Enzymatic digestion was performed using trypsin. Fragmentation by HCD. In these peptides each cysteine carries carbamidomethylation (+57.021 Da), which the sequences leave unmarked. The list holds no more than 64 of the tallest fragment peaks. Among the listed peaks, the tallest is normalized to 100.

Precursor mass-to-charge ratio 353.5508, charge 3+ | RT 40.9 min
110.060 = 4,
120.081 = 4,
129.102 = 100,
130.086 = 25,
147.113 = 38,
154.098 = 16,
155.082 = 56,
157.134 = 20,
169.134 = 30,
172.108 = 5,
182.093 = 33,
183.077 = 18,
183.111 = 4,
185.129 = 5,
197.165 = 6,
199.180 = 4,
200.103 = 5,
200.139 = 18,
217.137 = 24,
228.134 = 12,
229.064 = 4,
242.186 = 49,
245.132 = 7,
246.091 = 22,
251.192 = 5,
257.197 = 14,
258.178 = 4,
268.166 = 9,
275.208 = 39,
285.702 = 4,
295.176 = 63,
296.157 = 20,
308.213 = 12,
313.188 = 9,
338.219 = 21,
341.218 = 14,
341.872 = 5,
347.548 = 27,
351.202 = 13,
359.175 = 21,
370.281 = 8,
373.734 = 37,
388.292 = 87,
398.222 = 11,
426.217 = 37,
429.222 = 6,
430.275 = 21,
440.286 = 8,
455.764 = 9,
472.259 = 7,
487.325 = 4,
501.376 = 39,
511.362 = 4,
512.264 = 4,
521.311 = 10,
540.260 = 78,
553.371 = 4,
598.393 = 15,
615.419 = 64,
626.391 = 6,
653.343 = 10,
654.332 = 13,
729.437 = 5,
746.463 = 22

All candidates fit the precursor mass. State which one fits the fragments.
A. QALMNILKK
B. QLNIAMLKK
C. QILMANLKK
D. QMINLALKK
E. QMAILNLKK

QALMNILKK, labeled A. Matched b and y fragment ions: 12 for A, 3 for B, 3 for C, 3 for D and 5 for E.

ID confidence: 99%
Ions assigned: 129.10 y1-H2O; 130.09 y1-NH3; 147.11 y1; 157.13 AL-CO internal; 172.11 a2; 182.09 b2-H2O; 183.08 b2-NH3; 185.13 AL internal; 200.10 b2; 200.14 NI-CO internal; 217.14 LM-CO internal; 228.13 NI internal; 242.19 LK internal; 245.13 LM internal; 246.09 MN internal; 251.19 y4²⁺; 257.20 y2-H2O; 258.18 y2-NH3; 275.21 y2; 295.18 b3-H2O; 308.21 y5²⁺; 313.19 b3; 341.22 NIL internal; 347.55 prec-H2O³⁺; 359.18 LMN internal; 370.28 y3-H2O; 373.73 y6²⁺; 388.29 y3; 426.22 b4-H2O; 430.28 y7²⁺; 472.26 LMNI internal; 501.38 y4; 540.26 b5-H2O; 598.39 y5-NH3; 615.42 y5; 653.34 b6-H2O; 654.33 b6-NH3; 729.44 y6-NH3; 746.46 y6